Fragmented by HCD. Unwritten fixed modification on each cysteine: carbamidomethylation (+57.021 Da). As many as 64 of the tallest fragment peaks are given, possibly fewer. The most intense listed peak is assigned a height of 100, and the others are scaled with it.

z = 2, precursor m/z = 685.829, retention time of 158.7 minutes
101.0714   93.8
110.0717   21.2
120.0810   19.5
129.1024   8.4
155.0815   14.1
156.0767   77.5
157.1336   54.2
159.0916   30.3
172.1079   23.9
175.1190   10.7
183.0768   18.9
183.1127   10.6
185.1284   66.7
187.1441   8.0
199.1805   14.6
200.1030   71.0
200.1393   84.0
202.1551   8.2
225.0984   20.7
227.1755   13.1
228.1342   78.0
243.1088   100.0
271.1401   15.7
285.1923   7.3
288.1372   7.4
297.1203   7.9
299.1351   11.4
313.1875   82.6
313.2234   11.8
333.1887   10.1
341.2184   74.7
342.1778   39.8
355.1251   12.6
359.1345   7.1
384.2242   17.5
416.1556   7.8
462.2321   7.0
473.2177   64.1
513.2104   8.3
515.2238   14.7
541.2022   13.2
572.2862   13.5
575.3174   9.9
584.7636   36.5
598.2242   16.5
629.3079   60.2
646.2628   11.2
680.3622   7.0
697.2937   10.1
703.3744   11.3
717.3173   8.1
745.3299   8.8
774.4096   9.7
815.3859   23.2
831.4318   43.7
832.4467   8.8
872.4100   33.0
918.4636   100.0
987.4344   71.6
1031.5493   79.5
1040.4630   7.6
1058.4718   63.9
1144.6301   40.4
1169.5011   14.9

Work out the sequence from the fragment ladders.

From precursor m/z 685.829 and charge 2+, the neutral mass comes to 1369.643 Da.

y ions read from the C-terminal end; the starting point is water plus a proton (19.018):
y1 156.0767: +137.0589 = H
y2 243.1088: +87.0321 = S
y3 342.1778: +99.0690 = V
y4 473.2177: +131.0399 = M
y5 572.2862: +99.0685 = V
y6 629.3079: +57.0217 = G
y7 815.3859: +186.0780 = W
y8 872.4100: +57.0241 = G
y9 987.4344: +115.0244 = possibly D
y10 1058.4718: +71.0374 = A
How far from the last y ion to MH+? 312.18 = residues left unassigned

The b ladder begins at 1.007 (a proton) and is read from the N-terminus:
b2 185.1284: +184.1211 = a gap that fits A + L/I (order open)
b3 313.1875: +128.0591 = Q
b4 384.2242: +71.0367 = A

These singly charged ions give only part of the sequence: <gap 184.1211>QA<gap 115.0244>GWGVMVSH.

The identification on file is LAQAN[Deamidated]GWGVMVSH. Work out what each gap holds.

LA weighs 184.121, for the gap of 184.1211.
N[Deamidated] weighs 115.027, for the gap of 115.0244.
Calculated mass 1369.645 Da; observed 1369.643 Da.

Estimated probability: 0.99
Marked peaks:
101.07  immonium Q
110.07  immonium H
156.08  y1
157.13  a2
159.09  immonium W
172.11  int. AQ-CO
185.13  b2
200.10  int. AQ
225.10  y2-H2O
243.11  y2
271.14  int. AQA
285.19  a3
288.14  int. GVM
313.19  b3
342.18  y3
359.13  int. N[Deamidated]GW
384.22  b4
416.16  int. N[Deamidated]GWG
473.22  y4
572.29  y5
584.76  y11-H2O++
629.31  y6
815.39  y7
872.41  y8
987.43  y9
1040.46  y10-H2O
1058.47  y10
1169.50  y11-NH3